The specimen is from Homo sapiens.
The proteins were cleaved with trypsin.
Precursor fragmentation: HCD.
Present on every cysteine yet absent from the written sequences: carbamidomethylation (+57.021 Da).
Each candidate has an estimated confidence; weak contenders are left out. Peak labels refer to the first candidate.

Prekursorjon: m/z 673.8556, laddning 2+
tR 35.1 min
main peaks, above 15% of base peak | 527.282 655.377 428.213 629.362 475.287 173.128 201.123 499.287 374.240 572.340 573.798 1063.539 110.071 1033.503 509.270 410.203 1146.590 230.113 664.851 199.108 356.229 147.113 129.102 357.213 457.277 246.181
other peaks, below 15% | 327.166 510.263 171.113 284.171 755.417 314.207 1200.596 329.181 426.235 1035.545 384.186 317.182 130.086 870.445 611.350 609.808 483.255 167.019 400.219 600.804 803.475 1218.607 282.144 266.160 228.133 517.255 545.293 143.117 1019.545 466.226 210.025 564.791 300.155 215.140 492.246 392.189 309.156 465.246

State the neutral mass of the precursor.
1345.697 Da, found by subtracting 1.00728 from the m/z and multiplying the difference by 2.

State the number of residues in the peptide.
Peptide length = 11 residues.

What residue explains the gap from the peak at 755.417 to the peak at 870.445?
The observed gap, 115.028, agrees with the residue mass of aspartate (D), 115.027.

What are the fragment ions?
y(1) (147.113), y(2) (284.171), y(6) (755.417), y(7) (870.445), y(8) (1033.503), y(8)^2 (517.255), y(9) (1146.590), y(9)^2 (573.798), b(2) (201.123), b(3) (314.207), b(9) (1063.539), b(10) (1200.596), b(10)^2 (600.804), y(1)-18 (129.102), y(1)-17 (130.086), y(2)-18 (266.160), y(9)-18^2 (564.791), a(2) (173.128), a(9) (1035.545), prec-18^2 (664.851), immonium H (110.071)

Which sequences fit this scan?
SILYDERSVHK - 99%